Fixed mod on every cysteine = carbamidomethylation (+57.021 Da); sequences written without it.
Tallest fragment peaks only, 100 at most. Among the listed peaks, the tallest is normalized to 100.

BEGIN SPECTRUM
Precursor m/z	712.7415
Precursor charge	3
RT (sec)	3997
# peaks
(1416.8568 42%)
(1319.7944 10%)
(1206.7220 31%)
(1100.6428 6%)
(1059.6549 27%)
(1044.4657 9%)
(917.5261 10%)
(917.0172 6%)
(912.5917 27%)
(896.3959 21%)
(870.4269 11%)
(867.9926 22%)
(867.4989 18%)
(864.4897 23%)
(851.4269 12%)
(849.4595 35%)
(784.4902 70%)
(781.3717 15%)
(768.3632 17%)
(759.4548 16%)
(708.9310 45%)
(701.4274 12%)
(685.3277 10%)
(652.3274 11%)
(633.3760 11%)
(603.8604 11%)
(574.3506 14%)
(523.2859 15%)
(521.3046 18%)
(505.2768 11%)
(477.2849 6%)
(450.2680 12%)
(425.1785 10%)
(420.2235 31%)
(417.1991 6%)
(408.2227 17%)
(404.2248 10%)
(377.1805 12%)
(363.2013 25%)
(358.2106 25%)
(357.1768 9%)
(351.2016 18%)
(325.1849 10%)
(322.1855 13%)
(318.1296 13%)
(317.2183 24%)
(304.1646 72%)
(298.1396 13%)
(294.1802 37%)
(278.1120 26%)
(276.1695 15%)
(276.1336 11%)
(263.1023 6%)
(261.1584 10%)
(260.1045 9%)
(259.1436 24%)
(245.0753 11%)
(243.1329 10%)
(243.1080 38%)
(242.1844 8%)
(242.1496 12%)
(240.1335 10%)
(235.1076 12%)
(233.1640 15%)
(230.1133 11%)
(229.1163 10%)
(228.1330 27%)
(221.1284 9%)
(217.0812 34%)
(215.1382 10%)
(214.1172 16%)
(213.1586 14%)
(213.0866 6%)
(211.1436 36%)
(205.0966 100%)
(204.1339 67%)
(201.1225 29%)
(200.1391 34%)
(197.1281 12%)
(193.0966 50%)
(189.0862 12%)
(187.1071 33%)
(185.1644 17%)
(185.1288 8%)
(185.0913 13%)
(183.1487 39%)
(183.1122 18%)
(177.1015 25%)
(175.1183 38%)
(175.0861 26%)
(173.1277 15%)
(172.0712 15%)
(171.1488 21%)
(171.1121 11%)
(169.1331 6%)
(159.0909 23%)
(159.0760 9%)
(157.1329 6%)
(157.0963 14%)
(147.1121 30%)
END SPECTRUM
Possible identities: not identified

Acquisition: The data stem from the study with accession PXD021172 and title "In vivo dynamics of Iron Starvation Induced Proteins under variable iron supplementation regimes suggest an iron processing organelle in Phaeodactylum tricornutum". Material from Phaeodactylum tricornutum was analysed. Sample conditions: material: cells. The protease used was trypsin. The spectra were recorded on Q Exactive Plus.